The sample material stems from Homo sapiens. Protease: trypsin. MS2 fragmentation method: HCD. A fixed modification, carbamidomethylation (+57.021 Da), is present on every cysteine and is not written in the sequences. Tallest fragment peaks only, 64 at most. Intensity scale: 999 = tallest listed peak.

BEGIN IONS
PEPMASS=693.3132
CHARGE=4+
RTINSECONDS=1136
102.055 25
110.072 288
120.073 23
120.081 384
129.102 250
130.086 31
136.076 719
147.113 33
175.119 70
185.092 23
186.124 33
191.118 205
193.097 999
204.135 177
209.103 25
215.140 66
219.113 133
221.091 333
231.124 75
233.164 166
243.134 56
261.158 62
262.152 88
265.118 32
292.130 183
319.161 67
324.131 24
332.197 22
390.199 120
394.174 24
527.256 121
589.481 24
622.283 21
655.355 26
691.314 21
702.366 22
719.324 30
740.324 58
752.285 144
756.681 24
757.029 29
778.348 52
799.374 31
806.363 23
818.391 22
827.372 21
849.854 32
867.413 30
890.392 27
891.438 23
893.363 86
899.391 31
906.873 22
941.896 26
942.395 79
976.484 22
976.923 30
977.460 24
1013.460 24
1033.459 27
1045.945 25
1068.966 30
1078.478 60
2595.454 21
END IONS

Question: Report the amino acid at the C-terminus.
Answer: The residue is lysine (K).

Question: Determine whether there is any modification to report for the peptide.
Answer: Reportable modification: yes; oxidation on M13.

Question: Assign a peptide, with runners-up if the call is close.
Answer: GYAFIEYEHERDM[Oxidation]HSAYKHADGK (0.99)

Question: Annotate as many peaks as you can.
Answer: y1 (147.113), y2 (204.135), y3 (319.161), y4 (390.199), y5 (527.256), y6 (655.355), y9 (976.484), y18+++ (740.324), b2 (221.091), b3 (292.130), b16++ (976.923), y1-H2O (129.102), y1-NH3 (130.086), y2-H2O (186.124), y11-NH3++ (622.283), y15-H2O++ (890.392), a2 (193.097), int(AF-CO) (191.118), int(HA) (209.103), int(IE-CO) (215.140), int(AF) (219.113), int(FI-CO) (233.164), int(IE) (243.134), int(FI) (261.158), int(HAD) (324.131), int(AFI) (332.197), immonium E (102.055), immonium H (110.072), immonium F (120.081), immonium Y (136.076)

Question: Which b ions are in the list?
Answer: b2, b3 and b16.

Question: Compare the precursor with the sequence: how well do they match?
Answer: The calculated m/z comes out at 693.3133, for an error of -0.2 ppm.

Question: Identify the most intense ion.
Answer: The peak at m/z 193.097 belongs to a2, i.e. the first 2 residues (GY), charge 1+, minus CO.